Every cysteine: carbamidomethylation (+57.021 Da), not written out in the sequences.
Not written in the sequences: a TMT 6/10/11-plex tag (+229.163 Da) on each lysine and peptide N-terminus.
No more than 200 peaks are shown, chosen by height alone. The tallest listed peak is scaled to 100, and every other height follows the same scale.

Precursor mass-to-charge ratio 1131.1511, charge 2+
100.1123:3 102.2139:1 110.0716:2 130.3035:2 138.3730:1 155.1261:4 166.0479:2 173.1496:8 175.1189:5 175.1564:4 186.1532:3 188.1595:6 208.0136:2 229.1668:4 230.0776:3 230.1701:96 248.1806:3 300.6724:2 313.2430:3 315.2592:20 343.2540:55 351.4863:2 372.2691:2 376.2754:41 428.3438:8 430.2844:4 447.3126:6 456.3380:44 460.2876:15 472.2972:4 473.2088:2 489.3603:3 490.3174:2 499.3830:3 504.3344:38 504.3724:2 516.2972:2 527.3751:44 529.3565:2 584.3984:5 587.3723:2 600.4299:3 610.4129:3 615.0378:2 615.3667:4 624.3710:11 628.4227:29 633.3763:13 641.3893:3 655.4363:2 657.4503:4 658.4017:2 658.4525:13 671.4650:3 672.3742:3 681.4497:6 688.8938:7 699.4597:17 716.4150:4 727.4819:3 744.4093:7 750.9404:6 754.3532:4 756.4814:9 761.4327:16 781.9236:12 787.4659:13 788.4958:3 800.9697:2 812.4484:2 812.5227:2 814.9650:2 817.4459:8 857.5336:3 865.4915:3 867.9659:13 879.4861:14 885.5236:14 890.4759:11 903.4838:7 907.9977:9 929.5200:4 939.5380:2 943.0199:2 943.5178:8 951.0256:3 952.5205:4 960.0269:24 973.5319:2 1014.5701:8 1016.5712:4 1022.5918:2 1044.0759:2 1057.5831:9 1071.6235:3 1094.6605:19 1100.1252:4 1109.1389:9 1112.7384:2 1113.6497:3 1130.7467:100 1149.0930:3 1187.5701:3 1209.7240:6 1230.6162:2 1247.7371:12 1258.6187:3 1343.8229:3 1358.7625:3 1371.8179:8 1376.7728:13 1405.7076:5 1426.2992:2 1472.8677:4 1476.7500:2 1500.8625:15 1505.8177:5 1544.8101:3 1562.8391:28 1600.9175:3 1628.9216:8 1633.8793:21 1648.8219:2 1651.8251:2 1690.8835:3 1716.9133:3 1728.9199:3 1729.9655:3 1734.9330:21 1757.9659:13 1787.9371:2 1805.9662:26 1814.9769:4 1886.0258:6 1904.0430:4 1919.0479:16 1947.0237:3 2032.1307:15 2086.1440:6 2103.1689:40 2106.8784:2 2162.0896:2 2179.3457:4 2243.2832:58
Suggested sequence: LLATAGEEKEQEGAK
How sure: firm, 99%
Other possibilities: -
Mods: only the fixed ones; Formula: C90[13C]12H172N21[15N]3O32; Calculated monoisotopic mass: 2260.2883 Da; Mass error: -0.3 ppm; Matched intensity: 62%; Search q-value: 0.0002; Observed mass: 2260.288 Da
Marked peaks: cleaved tag at 230.17 | a1 at 315.26 | b1 at 343.25 | y1 at 376.28 | a2 at 428.34 | y2-17 at 430.28 | y2 at 447.31 | b2 at 456.34 | a3 at 499.38 | y3 at 504.33 | b3 at 527.38 | a4 at 600.43 | b4-18 at 610.41 | y4-18 at 615.37 | y7^2 at 624.37 | b4 at 628.42 | y4 at 633.38 | a5 at 671.47 | b5-18 at 681.45 | y8^2 at 688.89 | b5 at 699.46 | y5-17 at 744.41 | b10^2 at 750.94 | b6 at 756.48 | y5 at 761.43 | y10^2 at 781.92 | b11^2 at 814.97 | y11^2 at 817.45 | a7 at 857.53 | y12^2 at 867.97 | b12^2 at 879.49 | b7 at 885.52 | y6 at 890.48 | y13^2 at 903.48 | b13^2 at 908.00 | b14^2 at 943.52 | y14-18^2 at 951.03 | y14^2 at 960.03 | b8 at 1014.57 | y7 at 1247.74 | a9 at 1343.82 | y8-18 at 1358.76 | b9 at 1371.82 | y8 at 1376.77 | a10 at 1472.87 | b10 at 1500.86 | y9 at 1505.82 | y10 at 1562.84 | b11 at 1628.92 | y11 at 1633.88 | y12-18 at 1716.91 | a12 at 1729.97 | y12 at 1734.93 | b12 at 1757.97 | y13-18 at 1787.94 | y13 at 1805.97 | b13 at 1814.98 | b14 at 1886.03 | y14 at 1919.05

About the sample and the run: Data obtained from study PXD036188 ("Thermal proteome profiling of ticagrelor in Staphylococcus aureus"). The specimen is from Staphylococcus aureus. Sample conditions: tmt mix: ticagrelor doses and temperatures (2D thermal proteome profiling). Digestion was done with trypsin. Mass spectrometer used: Q Exactive.